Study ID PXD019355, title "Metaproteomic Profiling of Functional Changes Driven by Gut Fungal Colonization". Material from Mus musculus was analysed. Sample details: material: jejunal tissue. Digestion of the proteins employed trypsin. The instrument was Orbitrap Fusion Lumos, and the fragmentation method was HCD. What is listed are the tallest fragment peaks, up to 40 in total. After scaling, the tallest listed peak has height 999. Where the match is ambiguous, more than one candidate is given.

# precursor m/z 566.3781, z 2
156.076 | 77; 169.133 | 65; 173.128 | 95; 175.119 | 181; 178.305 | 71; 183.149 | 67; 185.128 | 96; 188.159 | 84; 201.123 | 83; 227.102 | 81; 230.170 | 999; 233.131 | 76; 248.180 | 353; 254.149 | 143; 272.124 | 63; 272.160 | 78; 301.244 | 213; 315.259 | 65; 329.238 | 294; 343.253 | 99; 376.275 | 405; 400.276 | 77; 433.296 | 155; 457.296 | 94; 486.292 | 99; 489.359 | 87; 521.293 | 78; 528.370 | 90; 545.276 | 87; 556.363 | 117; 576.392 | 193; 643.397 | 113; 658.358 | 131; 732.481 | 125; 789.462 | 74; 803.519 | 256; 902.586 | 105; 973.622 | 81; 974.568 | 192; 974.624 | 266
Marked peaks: y1 = 376.28; y2 = 489.36; y3 = 576.39; y5 = 732.48; y6 = 803.52; b1 = 329.24; b2 = 400.28; b3 = 457.30; b4 = 556.36; b5 = 643.40; a1 = 301.24; a4 = 528.37; cleaved tag = 230.17
Likeliest peptide: [+229.1629]-VAGVSLK[+229.1629]
Match confidence: high
Modified residues: a TMT 6/10/11-plex tag on the N-terminus and a TMT 6/10/11-plex tag on K7
Bond coverage: 6 of 6
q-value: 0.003
From protein: L-lactate dehydrogenase A chain (Ldha, P06151)
Species: Mus musculus
Neutral mass: 1130.742 Da